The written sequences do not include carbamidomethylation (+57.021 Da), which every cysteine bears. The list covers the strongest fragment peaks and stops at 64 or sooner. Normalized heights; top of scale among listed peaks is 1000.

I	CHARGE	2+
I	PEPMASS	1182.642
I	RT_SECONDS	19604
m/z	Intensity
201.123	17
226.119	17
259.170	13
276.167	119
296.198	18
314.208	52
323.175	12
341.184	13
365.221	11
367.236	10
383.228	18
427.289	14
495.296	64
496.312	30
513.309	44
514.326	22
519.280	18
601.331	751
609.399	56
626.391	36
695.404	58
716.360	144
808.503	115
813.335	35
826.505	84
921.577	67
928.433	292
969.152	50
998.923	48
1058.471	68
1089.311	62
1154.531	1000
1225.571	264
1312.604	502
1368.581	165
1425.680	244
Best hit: TVLLSIQALLSAPEPDDPLDTR
Confidence: 0.99
Other contenders: none in contention
Mods: none
Matched intensity: 84%
Species: Toxoplasma gondii
Precursor neutral mass: 2363.269 Da
Order not fixed by the main ion series: T1-V2, I6-A8, P13-E14, P15-D16, P18-D20, T21-R22
Assigned peaks: 276.167 is y2 +TR | 601.331 is y5 +PLD | 716.360 is y6 +D | 928.433 is y8 +PD | 1154.531 is y10 +PE | 1225.571 is y11 +A | 1312.604 is y12 +S | 1425.680 is y13 +L | 201.123 is b2 +TV | 314.208 is b3 +L | 427.289 is b4 +L | 514.326 is b5 +S | 826.505 is b8 +IQA | 296.198 is b3-H2O | 496.312 is b5-H2O | 609.399 is b6-H2O | 808.503 is b8-H2O | 921.577 is b9-H2O

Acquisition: Species in the dataset: Homo sapiens and Toxoplasma gondii RH. The sample: strain: RH AP2XII-1 mAID / AP2XI-2 mAID; material: infected human foreskin fibroblast cells; genotype: AP2XII-1 and AP2XI-2 conditional double knockdown (auxin-inducible degron); treatment: indole-3-acetic acid (AP2 depletion); time: 48 h; medium: DMEM with 10% fetal bovine serum. Digestion: trypsin. The peptides were measured on Q Exactive HF.